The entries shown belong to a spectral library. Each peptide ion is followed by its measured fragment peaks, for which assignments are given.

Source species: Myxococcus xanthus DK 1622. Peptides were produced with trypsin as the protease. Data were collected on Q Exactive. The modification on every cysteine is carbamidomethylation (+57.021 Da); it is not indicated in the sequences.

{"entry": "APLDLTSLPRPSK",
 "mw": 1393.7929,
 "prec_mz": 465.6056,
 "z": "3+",
 "peakList": {"104.053": 0.05, "110.072": 0.16, "115.087": 0.05, "120.081": 0.32, "129.102": [0.30, "y1-H2O"], "130.087": [0.10, "y1-NH3"], "136.076": 0.20, "141.102": [0.48, "a2"], "143.118": 0.06, "147.113": [0.14, "y1"], "157.097": [0.04, "y3-H2O(2+)"], "157.134": 0.05, "159.091": 0.04, "166.086": 0.08, "169.097": [0.45, "b2"], "173.129": [0.13, "int. SL-CO"], "175.119": 0.13, "183.114": [0.07, "int. SL-H2O"], "183.149": [0.46, "int. PL-CO"], "185.128": 0.04, "185.165": 0.09, "187.144": [0.06, "int. LT-CO"], "201.123": [0.47, "int. SL"], "211.144": [0.15, "int. PL"], "213.160": 0.09, "215.139": [0.08, "int. LT"], "229.118": [0.30, "int. LD"], "249.159": 0.05, "254.163": [0.07, "int. PR"], "256.166": 0.04, "282.181": [0.05, "b3"], "284.160": 0.09, "292.679": [0.15, "y5(2+)"], "312.155": [0.04, "int. DLT-H2O"], "326.170": [0.24, "int. PLD"], "327.211": 0.09, "330.165": [0.06, "int. DLT"], "331.198": [0.08, "y3"], "342.201": [0.06, "int. LDL"], "349.222": [0.04, "y6(2+)"], "381.177": 0.04, "397.207": [0.05, "b4"], "399.188": 0.09, "439.258": [0.07, "int. PLDL"], "441.926": [0.29, "y12(3+)"], "456.258": 0.12, "499.806": [0.09, "y9(2+)"], "510.294": [0.04, "b5"], "512.271": 0.04, "522.289": 0.04, "557.317": [0.23, "y10(2+)"], "566.338": [0.06, "y5-H2O"], "567.320": [0.07, "y5-NH3"], "584.351": [1.00, "y5"], "609.324": 0.05, "613.859": [0.15, "y11(2+)"], "619.322": 0.05, "653.414": 0.06, "656.370": 0.05, "697.432": [0.13, "y6"], "784.467": [0.38, "y7"], "885.515": [0.34, "y8"], "998.593": [0.06, "y9"], "1113.626": [0.08, "y10"]}}
ID confidence: confident

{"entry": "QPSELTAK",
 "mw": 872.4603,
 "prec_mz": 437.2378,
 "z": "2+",
 "peakList": {"66.802": 0.18, "70.066": [0.64, "imm. P"], "72.082": 0.91, "74.061": [0.19, "imm. T"], "84.045": [0.16, "imm. E-H2O"], "84.082": [0.57, "imm. K-NH3"], "86.097": [0.80, "imm. L/I"], "101.072": [0.12, "a1"], "102.056": [0.15, "imm. E"], "110.072": 0.40, "112.088": 0.06, "115.087": 0.10, "129.102": [0.91, "y1-H2O"], "130.086": [0.41, "y1-NH3"], "136.076": 0.07, "147.113": [0.67, "y1"], "158.092": 0.06, "175.119": 0.26, "180.113": 0.08, "181.097": 0.51, "189.087": [0.14, "int. SE-CO"], "197.128": [0.18, "int. LT-H2O"], "199.072": [0.08, "int. SE-H2O"], "200.140": [0.07, "y2-H2O"], "201.124": [0.41, "y2-NH3"], "208.108": [0.23, "b2-H2O"], "209.092": [0.62, "b2-NH3"], "215.139": [0.31, "int. LT"], "217.082": [0.34, "int. SE"], "218.150": [0.39, "y2"], "225.123": [0.06, "int. EL-H2O"], "229.118": 0.18, "243.134": [0.09, "int. EL"], "244.165": 0.11, "272.646": 0.09, "284.161": 0.06, "289.162": 0.32, "296.125": [0.07, "b3-NH3"], "319.198": [0.36, "y3"], "330.166": [0.06, "int. SEL"], "373.207": [0.11, "y7(2+)"], "404.187": 0.12, "407.157": 0.06, "414.272": [0.06, "y4-H2O"], "419.227": 0.08, "424.183": [0.07, "b4-H2O"], "425.168": [0.06, "b4-NH3"], "428.232": [1.00, "p-H2O(2+)"], "432.281": [0.29, "y4"], "509.273": 0.05, "533.231": 0.30, "537.268": [0.08, "b5-H2O"], "543.316": [0.06, "y5-H2O"], "544.285": 0.27, "561.325": [0.08, "y5"], "620.309": 0.13, "630.346": [0.07, "y6-H2O"], "632.301": 0.21, "638.313": [0.11, "b6-H2O"], "645.346": 0.07, "648.358": [0.34, "y6"], "709.351": [0.10, "b7-H2O"], "735.355": 0.06, "761.414": 0.08}}
ID confidence: confident

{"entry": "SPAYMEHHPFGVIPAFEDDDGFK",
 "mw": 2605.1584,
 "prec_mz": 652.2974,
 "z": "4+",
 "peakList": {"185.092": [0.10, "b2"], "211.145": [0.04, "int. IP"], "233.165": 0.06, "238.118": [0.04, "b3-H2O"], "242.149": 0.07, "249.123": [0.13, "int. FE-CO"], "256.129": [0.13, "b3"], "274.187": 0.09, "277.118": [0.09, "int. FE"], "294.182": [0.08, "y2"], "302.150": [0.13, "int. PFG"], "316.166": [0.05, "int. PAF"], "320.161": 0.04, "351.203": [0.32, "y3"], "373.223": 0.06, "391.197": [0.05, "a4"], "401.220": [0.05, "int. PFGV"], "403.109": [0.04, "int. DDDG"], "419.191": [0.07, "b4"], "466.230": [0.17, "y4"], "477.200": [0.04, "b8(2+)"], "486.701": [0.06, "y8(2+)"], "514.139": 0.04, "514.745": 0.04, "570.746": [0.13, "y10(2+)"], "581.256": [0.17, "y5"], "585.262": 0.07, "599.259": [0.08, "b10(2+)"], "604.306": 0.11, "613.776": 0.04, "619.786": 0.04, "627.771": [0.55, "b11(2+)"], "633.785": 0.04, "634.288": 0.04, "646.013": 0.04, "663.308": 0.44, "668.301": [0.05, "b12-H2O(2+)"], "677.305": [1.00, "b12(2+)"], "684.404": 0.15, "696.283": [0.51, "y6"], "698.277": 0.04, "703.372": 0.11, "719.849": 0.17, "733.847": [0.63, "b13(2+)"], "782.374": [0.06, "b14(2+)"], "799.433": 0.05, "807.314": [0.14, "y7-H2O"], "816.317": 0.04, "816.467": 0.07, "817.893": [0.14, "b15(2+)"], "825.325": [0.50, "y7"], "850.404": 0.05, "870.470": 0.10, "936.378": 0.04, "953.391": [0.22, "b8"], "963.487": 0.04, "972.394": [0.40, "y8"], "983.554": 0.05, "1028.478": 0.07, "1043.427": [0.16, "y9"], "1140.485": [0.11, "y10"], "1141.526": 0.10, "1353.605": [0.10, "b12"], "1466.693": [0.06, "b13"]}}
ID confidence: confident